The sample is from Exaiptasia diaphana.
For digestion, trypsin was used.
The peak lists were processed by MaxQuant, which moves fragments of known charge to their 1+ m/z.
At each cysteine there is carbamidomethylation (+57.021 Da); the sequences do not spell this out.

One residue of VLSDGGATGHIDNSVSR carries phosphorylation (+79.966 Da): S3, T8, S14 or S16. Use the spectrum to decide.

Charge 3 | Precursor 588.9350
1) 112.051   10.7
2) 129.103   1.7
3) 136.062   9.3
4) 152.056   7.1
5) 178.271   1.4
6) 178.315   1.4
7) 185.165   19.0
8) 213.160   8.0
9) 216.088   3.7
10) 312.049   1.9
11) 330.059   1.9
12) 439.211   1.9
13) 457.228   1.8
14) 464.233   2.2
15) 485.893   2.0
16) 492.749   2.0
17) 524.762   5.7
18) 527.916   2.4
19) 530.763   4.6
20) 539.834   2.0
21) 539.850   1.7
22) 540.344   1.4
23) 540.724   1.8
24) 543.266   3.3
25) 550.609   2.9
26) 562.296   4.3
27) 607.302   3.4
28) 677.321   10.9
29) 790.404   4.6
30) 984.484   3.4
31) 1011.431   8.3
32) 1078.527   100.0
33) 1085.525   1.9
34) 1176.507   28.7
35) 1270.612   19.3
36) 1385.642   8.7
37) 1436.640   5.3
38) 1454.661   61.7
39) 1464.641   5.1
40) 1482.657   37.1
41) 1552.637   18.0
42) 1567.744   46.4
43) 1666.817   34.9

Agreement with y12^2 at 607.302, y13 at 1270.612 and y14 at 1385.642 is found for S3 but not for T8. y6 at 677.321, y13 at 1270.612 and y14 at 1385.642 can be matched with the modification on S3, but not with it on S14. Supporting ion data: y6 at 677.321, y13 at 1270.612 and y14 at 1385.642. Fit: S3, not S16. So it is S3: VLS[+79.9663]DGGATGHIDNSVSR.

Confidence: 0.99
Annotated peaks: 562.296 y5, 677.321 y6, 790.404 y7, 464.233 y8^2, 984.484 y9, 492.749 y9^2, 1085.525 y10, 543.266 y10^2, 607.302 y12^2, 1270.612 y13, 1385.642 y14, 1552.637 y15, 213.160 b2, 1454.661 y15-H3PO4, 1567.744 y16-H3PO4, 439.211 b10-H3PO4^2, 185.165 a2